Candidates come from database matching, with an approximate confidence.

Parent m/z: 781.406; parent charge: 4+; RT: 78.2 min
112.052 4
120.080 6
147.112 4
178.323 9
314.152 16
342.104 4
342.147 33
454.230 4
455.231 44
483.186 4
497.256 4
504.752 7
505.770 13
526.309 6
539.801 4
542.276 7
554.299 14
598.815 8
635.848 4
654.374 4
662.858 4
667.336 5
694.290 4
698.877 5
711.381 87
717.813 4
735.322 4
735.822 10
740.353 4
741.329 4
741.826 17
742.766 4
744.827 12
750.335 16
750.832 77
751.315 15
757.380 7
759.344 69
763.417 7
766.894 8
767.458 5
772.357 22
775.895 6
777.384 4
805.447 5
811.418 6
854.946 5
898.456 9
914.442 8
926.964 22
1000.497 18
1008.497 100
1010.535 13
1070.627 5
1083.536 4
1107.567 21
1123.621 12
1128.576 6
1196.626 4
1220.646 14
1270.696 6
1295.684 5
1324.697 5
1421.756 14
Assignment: LRQQQLNELFGSSAEPPVTLHEMLGTAR
Confidence: 99%
Not ruled out: none found
Formula: C135H220N40O43S; Theoretical neutral mass: 3121.5979 Da; Backbone bonds with an ion: 15 of 27; Protein match: Proteophosphoglycan ppg4 (FGENESH: predicted gene_1.142, A0A0K3CAX6); Residues: 175-202; Organism: Rhodotorula toruloides; Measured neutral mass: 3121.595 Da; Residues whose order the peaks leave open: L1-Q4, N7-E8, P17-V18, T19-L20, E22-R28
Peak identities:
- 120.080: Imm-F
- 497.256: b(8)-NH3^2+
- 505.770: b(8)^2+
- 526.309: b(4)
- 635.848: b(10)^2+
- 654.374: b(5)
- 662.858: y(12)^2+
- 667.336: y(19)^3+
- 698.877: b(12)-H2O^2+
- 711.381: y(13)^2+
- 766.894: y(14)-H2O^2+
- 767.458: b(6)
- 775.895: y(14)^2+
- 777.384: y(7)
- 811.418: y(15)^2+
- 854.946: y(16)^2+
- 898.456: y(17)^2+
- 914.442: y(8)
- 926.964: y(18)^2+
- 1000.497: y(19)^2+
- 1010.535: b(8)
- 1123.621: b(9)
- 1128.576: y(10)
- 1270.696: b(10)
- 1324.697: y(12)
- 1421.756: y(13)

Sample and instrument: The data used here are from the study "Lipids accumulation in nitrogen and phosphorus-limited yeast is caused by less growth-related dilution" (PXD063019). The study's record names Yarrowia lipolytica and Rhodotorula toruloides. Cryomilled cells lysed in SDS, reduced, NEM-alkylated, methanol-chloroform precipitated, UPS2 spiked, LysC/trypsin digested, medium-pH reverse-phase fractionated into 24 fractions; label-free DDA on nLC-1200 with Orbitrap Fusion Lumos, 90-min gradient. Sample details: strain: IFO0880; material: cells; method: label-free data-dependent acquisition, Orbitrap Fusion Lumos. The enzyme used for digestion was trypsin. How were the ions fragmented? By HCD.